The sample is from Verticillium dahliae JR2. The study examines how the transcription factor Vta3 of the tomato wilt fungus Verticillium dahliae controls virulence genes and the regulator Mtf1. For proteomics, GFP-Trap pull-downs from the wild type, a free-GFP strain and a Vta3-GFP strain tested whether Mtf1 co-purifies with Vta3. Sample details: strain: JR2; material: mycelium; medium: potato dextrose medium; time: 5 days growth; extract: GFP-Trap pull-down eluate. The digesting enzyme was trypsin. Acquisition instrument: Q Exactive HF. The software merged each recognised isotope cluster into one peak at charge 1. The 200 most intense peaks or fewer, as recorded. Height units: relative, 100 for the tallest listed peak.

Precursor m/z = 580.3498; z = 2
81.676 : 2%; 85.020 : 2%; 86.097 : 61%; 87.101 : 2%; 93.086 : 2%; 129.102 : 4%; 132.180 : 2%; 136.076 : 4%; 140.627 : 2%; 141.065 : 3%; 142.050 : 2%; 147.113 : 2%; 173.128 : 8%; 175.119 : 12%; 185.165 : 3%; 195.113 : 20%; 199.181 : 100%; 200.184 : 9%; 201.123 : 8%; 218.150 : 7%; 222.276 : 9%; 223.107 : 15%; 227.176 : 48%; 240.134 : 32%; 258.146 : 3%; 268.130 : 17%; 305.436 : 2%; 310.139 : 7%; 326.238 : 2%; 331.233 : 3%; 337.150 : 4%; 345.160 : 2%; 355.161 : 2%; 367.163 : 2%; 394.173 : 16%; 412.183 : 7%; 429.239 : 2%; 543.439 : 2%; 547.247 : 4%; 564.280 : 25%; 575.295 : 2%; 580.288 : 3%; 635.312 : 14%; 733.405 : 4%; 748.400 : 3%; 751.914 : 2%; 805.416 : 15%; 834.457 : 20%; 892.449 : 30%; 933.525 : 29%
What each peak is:
| m/z | ion |
|---|---|
| 147.113 | y1 +K |
| 218.150 | y2 +A |
| 331.233 | y3 +I |
| 733.405 | y7 |
| 834.457 | y8 +T |
| 933.525 | y9 +V |
| 227.176 | b2 +LI |
| 129.102 | y1-H2O |
| 201.123 | y2-NH3 |
| 199.181 | a2 |
| 86.097 | L/I immonium |
| 87.101 | L/I immonium 13C |
| 200.184 | a2 13C |
Likeliest peptide: LIVTSSDLIAK - confident, 99%
Modifications: none; Formula: C52H94N12O17; Monoisotopic mass: 1158.6860 Da; Precursor mass error: -0.8 ppm; Bonds covered: 6 of 10; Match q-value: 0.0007; Organism: Verticillium dahliae